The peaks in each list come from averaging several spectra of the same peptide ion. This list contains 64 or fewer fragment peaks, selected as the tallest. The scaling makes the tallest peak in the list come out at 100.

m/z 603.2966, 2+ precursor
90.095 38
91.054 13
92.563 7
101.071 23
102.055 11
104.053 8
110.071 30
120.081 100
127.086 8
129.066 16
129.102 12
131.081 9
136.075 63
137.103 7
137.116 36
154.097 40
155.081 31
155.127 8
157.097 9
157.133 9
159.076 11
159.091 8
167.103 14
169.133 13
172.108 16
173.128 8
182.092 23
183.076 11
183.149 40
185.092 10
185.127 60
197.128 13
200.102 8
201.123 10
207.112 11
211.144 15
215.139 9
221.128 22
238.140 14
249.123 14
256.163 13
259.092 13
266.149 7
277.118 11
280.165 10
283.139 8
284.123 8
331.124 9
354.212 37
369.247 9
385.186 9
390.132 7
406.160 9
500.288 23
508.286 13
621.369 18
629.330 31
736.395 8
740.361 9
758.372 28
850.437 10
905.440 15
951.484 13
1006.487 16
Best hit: QATFEEMIAR[Label:13C(6)15N(4)]
Match probability: 99%
Mods: a heavy SILAC label on R10
Elemental formula: C45[13C]6H82N10[15N]4O17S
Calculated monoisotopic mass: 1204.5786 Da
Bonds covered: 8 of 9
Protein match: Large ribosomal subunit protein uL13 (rplM, P0AA10)
Species: Escherichia coli
Residues the ladder does not order: Q1-A2
Ion assignments:
101.07  a1
102.06  immonium E
104.05  immonium M
120.08  immonium F
172.11  a2
182.09  b2-H2O
183.08  b2-NH3
185.13  y1
200.10  b2
256.16  y2
283.14  b3-H2O
284.12  b3-NH3
369.25  y3
390.13  internal EEM
406.16  internal FEE
500.29  y4
629.33  y5
740.36  y6-H2O
758.37  y6
905.44  y7
1006.49  y8

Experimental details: Material from Escherichia coli was analysed. Fragmentation was done with HCD.